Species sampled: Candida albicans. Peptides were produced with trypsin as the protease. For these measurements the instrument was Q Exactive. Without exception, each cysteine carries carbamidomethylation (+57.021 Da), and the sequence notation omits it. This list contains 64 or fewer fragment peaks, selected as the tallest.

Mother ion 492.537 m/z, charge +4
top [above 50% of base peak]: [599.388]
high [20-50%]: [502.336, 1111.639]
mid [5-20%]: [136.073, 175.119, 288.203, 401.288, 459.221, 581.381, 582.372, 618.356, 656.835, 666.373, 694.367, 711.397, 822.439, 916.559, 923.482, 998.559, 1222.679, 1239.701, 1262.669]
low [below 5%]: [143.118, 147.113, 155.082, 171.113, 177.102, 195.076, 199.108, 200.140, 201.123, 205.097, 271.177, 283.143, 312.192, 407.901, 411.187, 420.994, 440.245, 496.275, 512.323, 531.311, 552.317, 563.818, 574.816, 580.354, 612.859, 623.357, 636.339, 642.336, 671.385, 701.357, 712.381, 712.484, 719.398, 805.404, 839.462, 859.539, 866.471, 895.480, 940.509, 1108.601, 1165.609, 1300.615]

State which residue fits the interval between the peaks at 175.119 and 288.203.
The gap is 113.084, which matches leucine or isoleucine (L/I), residue mass 113.084.

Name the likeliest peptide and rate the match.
{"TQGIRGFYKGFLPTILR": "99%"}

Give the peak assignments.
imm. Y at 136.07, GI-CO internal at 143.12, GI internal at 171.11, y1 at 175.12, GF-CO internal at 177.10, PT internal at 199.11, GF internal at 205.10, y2-NH3 at 271.18, y2 at 288.20, LPT internal at 312.19, y3 at 401.29, y4 at 502.34, y5-H2O at 581.38, y5-NH3 at 582.37, y5 at 599.39, y6 at 712.48, y7 at 859.54, a8 at 895.48, y8 at 916.56, b8 at 923.48, b10 at 1108.60

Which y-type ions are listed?
y1, y2, y3, y4, y5, y6, y7 and y8.